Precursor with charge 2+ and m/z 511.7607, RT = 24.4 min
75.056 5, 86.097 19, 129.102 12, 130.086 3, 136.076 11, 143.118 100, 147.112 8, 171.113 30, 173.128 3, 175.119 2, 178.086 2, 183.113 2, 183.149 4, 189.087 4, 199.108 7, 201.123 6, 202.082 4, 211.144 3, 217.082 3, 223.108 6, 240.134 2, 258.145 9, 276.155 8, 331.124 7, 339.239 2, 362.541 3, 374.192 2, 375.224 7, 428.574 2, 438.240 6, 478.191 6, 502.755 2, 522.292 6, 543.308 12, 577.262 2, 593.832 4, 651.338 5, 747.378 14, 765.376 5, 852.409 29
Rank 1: GISNEFVEK
Certainty: almost certain
Elemental formula: C45H71N11O16
Calculated mass: 1021.5080 Da
Error: -1.2 ppm
Intensity explained: 74%
Backbone bonds with an ion: 7 of 8
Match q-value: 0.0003
Neutral mass: 1021.507 Da
Fragment annotation: Imm-L/I = 86.097, y1-H2O = 129.102, y1-NH3 = 130.086, a2 = 143.118, y1 = 147.112, b2 = 171.113, int IS-CO = 173.128, int IS-H2O = 183.113, int IS = 201.123, int SN = 202.082, b3-H2O = 240.134, b3 = 258.145, y2 = 276.155, int SNE = 331.124, y3 = 375.224, int SNEF = 478.191, prec-H2O++ = 502.755, y4 = 522.292, y5 = 651.338, y6 = 765.376, y7 = 852.409

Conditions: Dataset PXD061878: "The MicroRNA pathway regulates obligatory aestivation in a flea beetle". The biological source of the sample is Psylliodes chrysocephalus. Sample details: material: whole body, adult females (pool of 4). The protease here was trypsin. Acquisition: HCD on Q Exactive.